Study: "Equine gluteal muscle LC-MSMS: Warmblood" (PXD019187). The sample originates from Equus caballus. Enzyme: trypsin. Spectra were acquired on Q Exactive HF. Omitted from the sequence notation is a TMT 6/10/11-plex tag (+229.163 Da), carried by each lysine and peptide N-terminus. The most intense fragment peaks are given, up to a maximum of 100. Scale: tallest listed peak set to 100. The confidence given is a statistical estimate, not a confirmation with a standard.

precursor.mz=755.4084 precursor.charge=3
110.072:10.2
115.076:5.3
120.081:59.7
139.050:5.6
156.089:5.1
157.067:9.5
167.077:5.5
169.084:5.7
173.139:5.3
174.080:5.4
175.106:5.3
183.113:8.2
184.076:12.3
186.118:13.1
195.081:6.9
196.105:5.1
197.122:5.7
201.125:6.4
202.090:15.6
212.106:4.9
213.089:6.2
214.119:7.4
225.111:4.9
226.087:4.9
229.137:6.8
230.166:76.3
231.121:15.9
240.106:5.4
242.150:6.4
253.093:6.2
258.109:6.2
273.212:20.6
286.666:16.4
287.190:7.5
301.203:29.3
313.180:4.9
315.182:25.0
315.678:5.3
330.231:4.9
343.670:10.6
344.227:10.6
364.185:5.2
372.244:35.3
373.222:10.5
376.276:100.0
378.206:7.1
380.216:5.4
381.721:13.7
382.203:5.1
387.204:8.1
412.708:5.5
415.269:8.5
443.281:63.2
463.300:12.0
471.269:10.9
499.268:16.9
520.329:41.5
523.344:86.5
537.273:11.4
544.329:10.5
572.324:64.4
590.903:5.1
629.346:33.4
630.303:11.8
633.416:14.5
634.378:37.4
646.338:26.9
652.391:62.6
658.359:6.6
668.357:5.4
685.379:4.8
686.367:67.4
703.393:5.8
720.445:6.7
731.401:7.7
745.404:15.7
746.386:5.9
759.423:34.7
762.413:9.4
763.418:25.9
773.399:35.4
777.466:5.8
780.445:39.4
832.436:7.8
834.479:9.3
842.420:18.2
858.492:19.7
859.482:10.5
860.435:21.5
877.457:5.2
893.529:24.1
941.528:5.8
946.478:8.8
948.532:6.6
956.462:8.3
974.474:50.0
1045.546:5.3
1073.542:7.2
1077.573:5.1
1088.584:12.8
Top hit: GPDFLVTEVENGGSLGSK, high, 99%
Elemental formula: C94[13C]8H164N22[15N]2O33; Theoretical neutral mass: 2263.2102 Da; Precursor mass error: -3.0 ppm; Explained intensity: 22%; Bond coverage: 14 of 17; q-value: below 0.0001; Neutral mass: 2263.203 Da; Order not fixed by the main ion series: P2-D3, T7-E8, G16-S17
Ions assigned: 120.081 is immonium F, 287.190 is b1, 376.276 is y1, 499.268 is b3, 520.329 is y3, 633.416 is y4, 646.338 is b4, 720.445 is y5, 759.423 is b5, 777.466 is y6, 834.479 is y7, 858.492 is b6, 941.528 is b7-18, 948.532 is y8, 1077.573 is y9, 1088.584 is b8